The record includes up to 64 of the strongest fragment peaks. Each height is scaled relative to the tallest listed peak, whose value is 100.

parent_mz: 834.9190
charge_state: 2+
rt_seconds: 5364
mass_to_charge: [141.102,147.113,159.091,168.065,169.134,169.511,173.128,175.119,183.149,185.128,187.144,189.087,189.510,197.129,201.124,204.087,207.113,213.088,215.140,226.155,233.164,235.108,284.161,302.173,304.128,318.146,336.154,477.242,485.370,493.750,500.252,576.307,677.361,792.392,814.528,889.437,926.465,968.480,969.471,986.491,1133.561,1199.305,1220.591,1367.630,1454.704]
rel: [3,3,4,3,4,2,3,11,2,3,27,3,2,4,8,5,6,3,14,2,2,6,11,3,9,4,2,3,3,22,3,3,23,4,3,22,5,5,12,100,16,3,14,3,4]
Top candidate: TLSFSFPPDTVSGSAR
Estimated confidence: 99%
Other possibilities: n/a
Modifications: none
Formula: C74H113N19O25
Calculated mass: 1667.8155 Da
Precursor mass error: +4.8 ppm
Intensity explained: 82%
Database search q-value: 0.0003
Protein: CD109 antigen (CD109, A0A3Q2H3X2)
Species: Equus caballus
Stretches of unproven order: T1-L2, S12-A15
Assignments: LS-CO internal at 173.128; y(1) at 175.119; a(2) at 187.144; b(2)-H2O at 197.129; LS internal at 201.124; SF-CO internal at 207.113; PD internal at 213.088; b(2) at 215.140; SF internal at 235.108; b(3)-H2O at 284.161; b(3) at 302.173; y(5) at 477.242; y(10)(2+) at 493.750; y(6) at 576.307; y(7) at 677.361; y(8) at 792.392; y(9) at 889.437; y(10)-H2O at 968.480; y(10)-NH3 at 969.471; y(10) at 986.491; y(11) at 1133.561; y(12) at 1220.591; y(14) at 1454.704

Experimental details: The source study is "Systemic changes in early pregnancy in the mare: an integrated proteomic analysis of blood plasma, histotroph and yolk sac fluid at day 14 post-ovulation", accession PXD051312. Sample organism: Equus caballus. The protease used was trypsin. Method used for fragmentation: HCD.